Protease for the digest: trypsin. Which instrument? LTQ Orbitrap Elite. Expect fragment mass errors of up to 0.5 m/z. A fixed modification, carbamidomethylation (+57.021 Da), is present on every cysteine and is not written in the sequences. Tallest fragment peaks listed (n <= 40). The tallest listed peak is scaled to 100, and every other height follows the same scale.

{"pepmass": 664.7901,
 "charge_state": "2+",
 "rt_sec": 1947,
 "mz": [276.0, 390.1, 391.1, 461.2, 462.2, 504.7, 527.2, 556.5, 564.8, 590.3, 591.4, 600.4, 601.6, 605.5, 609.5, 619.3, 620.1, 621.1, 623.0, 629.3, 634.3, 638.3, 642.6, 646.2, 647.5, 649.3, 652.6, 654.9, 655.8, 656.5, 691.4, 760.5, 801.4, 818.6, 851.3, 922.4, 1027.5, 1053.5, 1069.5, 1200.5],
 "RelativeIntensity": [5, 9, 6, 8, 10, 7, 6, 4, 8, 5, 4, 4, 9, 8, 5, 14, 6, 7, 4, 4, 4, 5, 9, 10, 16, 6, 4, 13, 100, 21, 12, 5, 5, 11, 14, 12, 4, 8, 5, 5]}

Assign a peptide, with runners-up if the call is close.
QFMACTQASER (99%)

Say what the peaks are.
276.0,b2
390.1,b3-NH3
391.1,y3
461.2,b4-NH3
462.2,y4
527.2,y9²⁺
590.3,y5
621.1,b5-NH3
638.3,b5
655.8,parent-H2O²⁺
691.4,y6
851.3,y7
922.4,y8
1053.5,y9
1200.5,y10

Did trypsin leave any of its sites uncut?
No missed cleavages.